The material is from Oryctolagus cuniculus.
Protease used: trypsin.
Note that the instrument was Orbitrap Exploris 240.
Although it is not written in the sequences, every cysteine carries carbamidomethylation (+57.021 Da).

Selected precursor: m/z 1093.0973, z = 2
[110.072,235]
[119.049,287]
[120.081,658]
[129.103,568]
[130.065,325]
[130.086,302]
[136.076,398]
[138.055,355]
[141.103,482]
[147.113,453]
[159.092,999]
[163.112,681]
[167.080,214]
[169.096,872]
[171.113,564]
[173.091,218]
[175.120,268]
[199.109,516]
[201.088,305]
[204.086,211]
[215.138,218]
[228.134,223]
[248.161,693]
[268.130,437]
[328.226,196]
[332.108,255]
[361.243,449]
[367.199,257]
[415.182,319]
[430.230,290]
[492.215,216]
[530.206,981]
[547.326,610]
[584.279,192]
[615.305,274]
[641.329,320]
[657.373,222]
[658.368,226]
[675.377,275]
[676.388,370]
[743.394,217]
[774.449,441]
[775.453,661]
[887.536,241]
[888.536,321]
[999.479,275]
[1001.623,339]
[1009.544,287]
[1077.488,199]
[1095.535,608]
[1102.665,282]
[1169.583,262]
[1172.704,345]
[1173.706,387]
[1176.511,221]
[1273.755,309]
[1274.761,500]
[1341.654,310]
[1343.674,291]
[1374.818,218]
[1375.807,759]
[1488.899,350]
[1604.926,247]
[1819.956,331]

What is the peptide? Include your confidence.
PAPTSEDLTTATLIVQWITK
Est. probability: 99%

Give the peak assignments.
y1-H2O (129.10); y1-NH3 (130.09); a2 (141.10); y1 (147.11); imm(W) (159.09); b2 (169.10); y2 (248.16); internal TLI (328.23); internal SED (332.11); y3 (361.24); b4 (367.20); internal PTSE (415.18); internal PTSED (530.21); y4 (547.33); y5-H2O (657.37); y5-NH3 (658.37); y5 (675.38); y6 (774.45); y7 (887.54); y10 (1172.70); y10 13C (1173.71); y11 (1273.76); y12 (1374.82)

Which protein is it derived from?
Alpha-2-macroglobulin (A2M, G1SQ70), residues 1214 to 1233.

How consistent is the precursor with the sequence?
Using the theoretical m/z of 1093.0912, one obtains an error of +5.6 ppm.

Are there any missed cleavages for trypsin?
Zero.